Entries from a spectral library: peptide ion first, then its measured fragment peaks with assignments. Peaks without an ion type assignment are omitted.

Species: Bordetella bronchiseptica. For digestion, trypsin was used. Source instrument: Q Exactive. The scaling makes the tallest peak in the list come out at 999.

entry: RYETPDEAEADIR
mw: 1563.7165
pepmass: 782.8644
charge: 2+
ProductMz  norm. int. assignment
112.087    51         imm R-17
157.109    47         y1-18
158.093    41         y1-17
175.119    322        y1
231.098    55         int. ET
271.176    39         y2-17
288.203    999        y2
449.215    45         b3
474.266    38         y4
762.342    91         b6
803.391    70         y7
891.389    31         b7
1015.469   29         y9
1091.468   31         b9
1260.503   45         b11-17
1277.530   321        b11
Conf.: 99%